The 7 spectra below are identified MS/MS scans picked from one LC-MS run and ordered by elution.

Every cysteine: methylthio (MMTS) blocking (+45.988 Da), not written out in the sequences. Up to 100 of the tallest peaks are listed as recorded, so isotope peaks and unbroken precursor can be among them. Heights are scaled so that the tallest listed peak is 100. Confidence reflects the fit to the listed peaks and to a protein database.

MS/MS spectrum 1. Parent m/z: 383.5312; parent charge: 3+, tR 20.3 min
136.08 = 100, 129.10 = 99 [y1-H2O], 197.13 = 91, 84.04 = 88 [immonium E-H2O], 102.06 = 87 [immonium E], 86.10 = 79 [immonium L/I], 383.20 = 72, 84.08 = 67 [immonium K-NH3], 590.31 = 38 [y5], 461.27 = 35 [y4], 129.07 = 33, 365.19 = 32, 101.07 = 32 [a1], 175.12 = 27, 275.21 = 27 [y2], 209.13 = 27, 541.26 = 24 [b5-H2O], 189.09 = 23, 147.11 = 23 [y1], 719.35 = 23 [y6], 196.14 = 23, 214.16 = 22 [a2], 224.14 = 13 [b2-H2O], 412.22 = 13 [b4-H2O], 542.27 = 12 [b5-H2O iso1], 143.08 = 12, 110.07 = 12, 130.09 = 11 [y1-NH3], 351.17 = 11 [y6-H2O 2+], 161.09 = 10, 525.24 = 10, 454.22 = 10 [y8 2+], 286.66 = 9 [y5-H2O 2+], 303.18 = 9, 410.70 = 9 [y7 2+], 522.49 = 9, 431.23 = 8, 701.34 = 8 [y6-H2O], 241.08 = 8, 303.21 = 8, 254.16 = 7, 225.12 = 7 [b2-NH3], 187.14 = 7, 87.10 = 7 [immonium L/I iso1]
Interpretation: QISTEEGEKK [99%]
Elemental formula: C47H81N13O20 | Monoisotopic mass: 1147.5721 Da | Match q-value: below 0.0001 | Residues the ladder does not order: Q1-I2, G7-E8

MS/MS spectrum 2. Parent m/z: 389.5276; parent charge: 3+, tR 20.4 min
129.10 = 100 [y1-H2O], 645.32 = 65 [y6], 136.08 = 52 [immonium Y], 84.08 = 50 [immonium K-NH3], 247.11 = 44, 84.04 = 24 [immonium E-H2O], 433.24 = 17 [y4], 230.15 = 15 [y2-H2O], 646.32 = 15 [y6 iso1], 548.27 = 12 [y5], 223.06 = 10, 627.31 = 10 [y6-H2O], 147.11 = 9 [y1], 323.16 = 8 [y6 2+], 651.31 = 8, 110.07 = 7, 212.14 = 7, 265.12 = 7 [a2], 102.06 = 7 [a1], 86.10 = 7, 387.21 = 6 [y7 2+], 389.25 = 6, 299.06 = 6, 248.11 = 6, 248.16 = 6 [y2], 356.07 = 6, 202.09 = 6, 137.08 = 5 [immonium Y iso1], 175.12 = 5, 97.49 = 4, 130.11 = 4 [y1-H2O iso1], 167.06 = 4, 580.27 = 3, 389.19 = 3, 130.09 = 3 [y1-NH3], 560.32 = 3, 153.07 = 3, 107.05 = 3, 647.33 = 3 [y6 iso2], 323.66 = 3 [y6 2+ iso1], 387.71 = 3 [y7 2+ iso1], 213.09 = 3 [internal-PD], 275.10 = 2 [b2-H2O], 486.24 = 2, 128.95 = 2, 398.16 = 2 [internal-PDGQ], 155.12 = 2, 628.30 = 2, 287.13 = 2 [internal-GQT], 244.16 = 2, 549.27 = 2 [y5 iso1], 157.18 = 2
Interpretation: EYTKPDGQTK [99%]
Elemental formula: C50H79N13O19 | Monoisotopic mass: 1165.5615 Da | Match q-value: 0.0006 | Residues the ladder does not order: E1-T3, G7-Q8

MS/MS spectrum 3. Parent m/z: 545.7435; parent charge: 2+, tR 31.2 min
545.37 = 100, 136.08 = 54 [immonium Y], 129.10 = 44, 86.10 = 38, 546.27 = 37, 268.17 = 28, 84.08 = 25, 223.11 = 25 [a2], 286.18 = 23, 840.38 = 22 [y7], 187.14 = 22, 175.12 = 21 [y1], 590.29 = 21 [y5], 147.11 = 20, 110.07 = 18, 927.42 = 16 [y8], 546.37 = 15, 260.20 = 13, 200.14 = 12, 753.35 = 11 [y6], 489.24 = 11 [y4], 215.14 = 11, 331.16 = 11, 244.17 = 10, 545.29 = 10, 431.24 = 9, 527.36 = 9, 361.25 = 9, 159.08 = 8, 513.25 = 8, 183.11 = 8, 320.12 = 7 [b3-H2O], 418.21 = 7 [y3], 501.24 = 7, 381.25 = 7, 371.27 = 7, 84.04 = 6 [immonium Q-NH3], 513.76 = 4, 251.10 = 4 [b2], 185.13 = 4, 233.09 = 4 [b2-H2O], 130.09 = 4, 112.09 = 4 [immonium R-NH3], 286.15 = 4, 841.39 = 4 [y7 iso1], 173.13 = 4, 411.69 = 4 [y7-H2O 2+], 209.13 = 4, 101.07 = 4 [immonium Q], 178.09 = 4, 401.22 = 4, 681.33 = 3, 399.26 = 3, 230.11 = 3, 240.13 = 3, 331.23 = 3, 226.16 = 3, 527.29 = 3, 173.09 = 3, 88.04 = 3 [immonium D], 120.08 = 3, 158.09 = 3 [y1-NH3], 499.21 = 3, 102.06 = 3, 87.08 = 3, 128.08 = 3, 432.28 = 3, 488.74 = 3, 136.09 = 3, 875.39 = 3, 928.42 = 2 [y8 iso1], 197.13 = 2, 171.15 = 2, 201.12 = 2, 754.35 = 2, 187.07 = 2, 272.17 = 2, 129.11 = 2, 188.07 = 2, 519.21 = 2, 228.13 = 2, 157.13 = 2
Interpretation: YSSYTAQDR [99%]
Elemental formula: C46H67N13O18 | Monoisotopic mass: 1089.4727 Da | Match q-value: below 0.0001 | Residues the ladder does not order: Q7-D8

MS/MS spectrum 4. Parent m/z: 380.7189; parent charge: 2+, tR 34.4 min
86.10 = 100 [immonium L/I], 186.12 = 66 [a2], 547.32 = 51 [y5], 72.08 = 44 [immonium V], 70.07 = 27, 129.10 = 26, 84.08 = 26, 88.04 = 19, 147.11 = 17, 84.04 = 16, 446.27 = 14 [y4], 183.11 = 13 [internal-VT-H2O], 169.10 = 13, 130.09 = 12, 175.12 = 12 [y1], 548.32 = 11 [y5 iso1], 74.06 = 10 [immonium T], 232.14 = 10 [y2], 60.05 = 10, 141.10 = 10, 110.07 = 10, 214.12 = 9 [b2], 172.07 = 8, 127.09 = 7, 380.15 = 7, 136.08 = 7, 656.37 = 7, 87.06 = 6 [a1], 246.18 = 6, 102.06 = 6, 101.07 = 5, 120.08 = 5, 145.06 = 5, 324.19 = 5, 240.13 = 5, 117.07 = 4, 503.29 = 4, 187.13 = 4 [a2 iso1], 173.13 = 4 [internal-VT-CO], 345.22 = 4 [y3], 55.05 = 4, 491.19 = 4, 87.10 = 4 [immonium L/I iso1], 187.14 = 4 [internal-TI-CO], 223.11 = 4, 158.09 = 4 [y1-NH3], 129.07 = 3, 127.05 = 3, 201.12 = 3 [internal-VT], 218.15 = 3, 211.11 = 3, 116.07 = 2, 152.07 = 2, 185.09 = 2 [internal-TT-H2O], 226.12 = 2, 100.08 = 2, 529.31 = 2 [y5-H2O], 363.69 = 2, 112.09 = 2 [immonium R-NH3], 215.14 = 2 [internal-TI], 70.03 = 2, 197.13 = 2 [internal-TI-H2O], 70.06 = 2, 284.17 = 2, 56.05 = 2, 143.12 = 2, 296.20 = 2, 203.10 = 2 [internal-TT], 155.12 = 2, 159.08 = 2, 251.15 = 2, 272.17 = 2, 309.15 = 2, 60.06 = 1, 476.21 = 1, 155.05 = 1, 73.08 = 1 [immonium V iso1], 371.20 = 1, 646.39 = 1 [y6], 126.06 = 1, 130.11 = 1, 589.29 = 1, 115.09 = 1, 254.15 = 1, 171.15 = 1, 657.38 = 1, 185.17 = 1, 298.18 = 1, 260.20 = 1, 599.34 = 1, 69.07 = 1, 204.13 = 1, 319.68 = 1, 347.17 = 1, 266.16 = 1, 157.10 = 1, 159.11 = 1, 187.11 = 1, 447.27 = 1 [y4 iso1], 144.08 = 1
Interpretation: NVTTIGR [99%]
Elemental formula: C31H57N11O11 | Monoisotopic mass: 759.4239 Da | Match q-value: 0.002 | Residues the ladder does not order: none

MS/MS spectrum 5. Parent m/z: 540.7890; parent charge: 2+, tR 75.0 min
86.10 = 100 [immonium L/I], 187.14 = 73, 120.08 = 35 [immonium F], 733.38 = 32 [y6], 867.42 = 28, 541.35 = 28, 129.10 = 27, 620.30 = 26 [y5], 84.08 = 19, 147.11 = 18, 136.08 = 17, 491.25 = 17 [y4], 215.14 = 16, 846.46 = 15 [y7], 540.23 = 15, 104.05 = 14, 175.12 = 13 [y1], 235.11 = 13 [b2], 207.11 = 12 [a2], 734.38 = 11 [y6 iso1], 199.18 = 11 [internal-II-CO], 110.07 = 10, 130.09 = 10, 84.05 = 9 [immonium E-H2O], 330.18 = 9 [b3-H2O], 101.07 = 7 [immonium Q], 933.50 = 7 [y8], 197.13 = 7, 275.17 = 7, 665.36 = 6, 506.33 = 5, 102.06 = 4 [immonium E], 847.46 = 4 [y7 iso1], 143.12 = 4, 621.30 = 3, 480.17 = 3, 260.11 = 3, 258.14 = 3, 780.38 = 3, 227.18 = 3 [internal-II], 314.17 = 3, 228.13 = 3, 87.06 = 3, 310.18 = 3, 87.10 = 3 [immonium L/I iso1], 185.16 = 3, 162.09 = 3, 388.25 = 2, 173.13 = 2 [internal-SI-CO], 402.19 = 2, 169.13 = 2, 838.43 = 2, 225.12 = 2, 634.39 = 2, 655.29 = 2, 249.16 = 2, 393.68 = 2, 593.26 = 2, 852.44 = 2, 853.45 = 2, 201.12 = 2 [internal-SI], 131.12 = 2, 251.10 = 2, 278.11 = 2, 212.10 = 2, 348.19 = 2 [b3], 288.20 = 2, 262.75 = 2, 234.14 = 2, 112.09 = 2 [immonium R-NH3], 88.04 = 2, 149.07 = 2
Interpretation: FSIIESQTR [99%]
Elemental formula: C47H77N13O16 | Monoisotopic mass: 1079.5611 Da | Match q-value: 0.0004 | Residues the ladder does not order: S6-T8

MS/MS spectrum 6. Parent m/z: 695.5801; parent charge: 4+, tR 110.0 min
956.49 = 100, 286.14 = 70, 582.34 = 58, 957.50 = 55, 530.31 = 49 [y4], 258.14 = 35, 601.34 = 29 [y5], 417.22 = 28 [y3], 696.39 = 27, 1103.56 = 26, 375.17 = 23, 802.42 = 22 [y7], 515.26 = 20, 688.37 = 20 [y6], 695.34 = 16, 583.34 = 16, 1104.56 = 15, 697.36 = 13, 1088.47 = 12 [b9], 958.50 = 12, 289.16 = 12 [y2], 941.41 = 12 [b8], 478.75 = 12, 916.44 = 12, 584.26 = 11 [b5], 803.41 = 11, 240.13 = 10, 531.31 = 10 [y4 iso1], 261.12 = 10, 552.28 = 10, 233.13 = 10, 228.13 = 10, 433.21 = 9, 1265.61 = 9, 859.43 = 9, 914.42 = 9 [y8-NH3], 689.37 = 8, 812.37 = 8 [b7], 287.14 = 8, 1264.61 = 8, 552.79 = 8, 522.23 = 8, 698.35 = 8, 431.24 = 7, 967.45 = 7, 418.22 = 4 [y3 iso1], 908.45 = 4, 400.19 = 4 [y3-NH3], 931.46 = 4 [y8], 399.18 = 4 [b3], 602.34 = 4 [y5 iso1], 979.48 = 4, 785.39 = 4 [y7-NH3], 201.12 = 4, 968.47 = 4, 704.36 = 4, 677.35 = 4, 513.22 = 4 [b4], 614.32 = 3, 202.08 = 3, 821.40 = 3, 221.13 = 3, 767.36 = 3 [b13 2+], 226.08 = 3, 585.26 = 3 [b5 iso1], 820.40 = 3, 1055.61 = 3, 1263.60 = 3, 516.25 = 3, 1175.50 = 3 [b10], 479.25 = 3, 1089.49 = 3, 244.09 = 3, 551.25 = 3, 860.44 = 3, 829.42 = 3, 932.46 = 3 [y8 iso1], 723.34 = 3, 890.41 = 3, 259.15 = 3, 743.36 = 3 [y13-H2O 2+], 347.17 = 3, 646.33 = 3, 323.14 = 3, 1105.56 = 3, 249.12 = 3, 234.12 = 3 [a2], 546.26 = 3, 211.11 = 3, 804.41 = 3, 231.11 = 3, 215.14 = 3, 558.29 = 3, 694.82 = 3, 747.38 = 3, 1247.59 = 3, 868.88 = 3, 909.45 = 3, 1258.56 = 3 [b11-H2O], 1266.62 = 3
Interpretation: NFHNAIDEFSTKEDSLENSALQNR [99%]
Elemental formula: C117H179N35O44 | Monoisotopic mass: 2778.2845 Da | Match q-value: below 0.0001 | Residues the ladder does not order: N1-H3, I6-D7, T11-E13, D14-L16, N23-R24

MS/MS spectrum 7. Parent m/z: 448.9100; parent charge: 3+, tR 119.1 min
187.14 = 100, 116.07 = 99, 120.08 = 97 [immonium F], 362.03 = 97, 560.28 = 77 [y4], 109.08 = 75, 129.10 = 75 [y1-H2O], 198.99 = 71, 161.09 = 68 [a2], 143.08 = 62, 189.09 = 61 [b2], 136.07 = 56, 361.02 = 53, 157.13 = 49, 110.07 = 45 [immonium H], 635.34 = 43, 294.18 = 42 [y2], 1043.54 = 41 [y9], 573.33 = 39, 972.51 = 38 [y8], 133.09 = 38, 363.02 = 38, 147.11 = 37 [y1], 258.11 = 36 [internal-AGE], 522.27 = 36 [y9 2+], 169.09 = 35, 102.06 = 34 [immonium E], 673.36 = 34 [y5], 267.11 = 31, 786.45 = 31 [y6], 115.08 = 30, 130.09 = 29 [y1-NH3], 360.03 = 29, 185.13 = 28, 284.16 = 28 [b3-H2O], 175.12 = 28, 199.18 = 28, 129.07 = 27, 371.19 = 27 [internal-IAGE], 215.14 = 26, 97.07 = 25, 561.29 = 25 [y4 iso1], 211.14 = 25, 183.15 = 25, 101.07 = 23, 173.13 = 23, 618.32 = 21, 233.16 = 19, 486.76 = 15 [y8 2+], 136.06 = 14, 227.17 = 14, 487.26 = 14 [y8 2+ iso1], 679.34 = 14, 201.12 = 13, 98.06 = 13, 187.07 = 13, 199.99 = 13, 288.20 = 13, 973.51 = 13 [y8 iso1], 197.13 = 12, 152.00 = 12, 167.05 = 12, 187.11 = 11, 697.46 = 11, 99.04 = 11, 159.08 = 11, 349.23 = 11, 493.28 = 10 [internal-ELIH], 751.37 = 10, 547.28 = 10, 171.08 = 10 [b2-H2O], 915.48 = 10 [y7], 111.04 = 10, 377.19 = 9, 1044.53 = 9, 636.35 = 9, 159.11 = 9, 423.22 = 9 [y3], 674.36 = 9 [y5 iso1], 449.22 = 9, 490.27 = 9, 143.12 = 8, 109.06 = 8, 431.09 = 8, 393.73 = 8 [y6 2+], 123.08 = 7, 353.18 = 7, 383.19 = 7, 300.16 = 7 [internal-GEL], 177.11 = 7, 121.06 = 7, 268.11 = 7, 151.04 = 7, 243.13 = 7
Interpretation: STIAGELIHEFK [99%]
Elemental formula: C61H97N15O19 | Monoisotopic mass: 1343.7085 Da | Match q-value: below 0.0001 | Residues the ladder does not order: S1-T2

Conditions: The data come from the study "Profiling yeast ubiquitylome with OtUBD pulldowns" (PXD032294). Species sampled: Saccharomyces cerevisiae. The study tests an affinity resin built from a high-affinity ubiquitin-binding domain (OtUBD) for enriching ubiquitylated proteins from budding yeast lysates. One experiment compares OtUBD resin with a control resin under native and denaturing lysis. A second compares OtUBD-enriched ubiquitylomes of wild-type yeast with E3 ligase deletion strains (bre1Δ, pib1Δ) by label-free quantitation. Proteins were subjected to digestion with trypsin. Instrument used: Q Exactive.